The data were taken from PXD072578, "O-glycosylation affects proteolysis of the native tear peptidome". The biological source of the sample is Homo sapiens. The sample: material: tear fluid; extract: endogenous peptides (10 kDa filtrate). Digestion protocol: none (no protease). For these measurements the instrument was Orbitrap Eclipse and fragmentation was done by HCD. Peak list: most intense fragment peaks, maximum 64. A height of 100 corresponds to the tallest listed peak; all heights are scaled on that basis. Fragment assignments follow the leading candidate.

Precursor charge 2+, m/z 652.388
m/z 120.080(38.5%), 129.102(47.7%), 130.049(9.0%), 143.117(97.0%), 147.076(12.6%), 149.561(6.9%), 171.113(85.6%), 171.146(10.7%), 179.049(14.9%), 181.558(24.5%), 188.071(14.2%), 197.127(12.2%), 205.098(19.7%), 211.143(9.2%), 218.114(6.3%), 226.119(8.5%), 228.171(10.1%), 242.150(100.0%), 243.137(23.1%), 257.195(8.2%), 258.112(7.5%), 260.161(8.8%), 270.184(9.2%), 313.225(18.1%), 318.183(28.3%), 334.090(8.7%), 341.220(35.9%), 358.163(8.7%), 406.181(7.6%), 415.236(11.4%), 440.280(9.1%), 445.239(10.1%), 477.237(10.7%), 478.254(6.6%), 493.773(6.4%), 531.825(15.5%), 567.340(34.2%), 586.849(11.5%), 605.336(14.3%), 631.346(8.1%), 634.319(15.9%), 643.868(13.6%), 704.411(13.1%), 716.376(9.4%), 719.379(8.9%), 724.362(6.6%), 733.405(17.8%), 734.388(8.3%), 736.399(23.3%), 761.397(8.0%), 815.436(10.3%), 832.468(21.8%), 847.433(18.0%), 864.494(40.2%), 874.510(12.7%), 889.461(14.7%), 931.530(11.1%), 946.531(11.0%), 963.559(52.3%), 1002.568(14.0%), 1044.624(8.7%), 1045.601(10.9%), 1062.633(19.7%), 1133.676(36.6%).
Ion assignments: [(120.080, "immonium F"), (143.117, "a2"), (171.113, "b2"), (228.171, "internal VK"), (242.150, "b3"), (243.137, "y2-17"), (260.161, "y2"), (270.184, "internal VAV"), (313.225, "a4"), (341.220, "b4"), (440.280, "b5"), (477.237, "y4-17"), (531.825, "y10(2+)"), (567.340, "y11(2+)"), (586.849, "b12(2+)"), (643.868, "precursor-17(2+)"), (719.379, "y7-17"), (736.399, "y7"), (864.494, "y8"), (946.531, "y9-17"), (963.559, "y9"), (1044.624, "b11"), (1045.601, "y10-17"), (1062.633, "y10"), (1133.676, "y11")]
Ranking:
#1 AVAVVKKGGSFQL (99%)
Modifications: none
Elemental formula: C60H102N16O16
Explained intensity: 59%
Cleavages seen: 7 of 12
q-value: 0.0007
Protein match: Lactotransferrin (LTF, P02788)
Residues: 113-125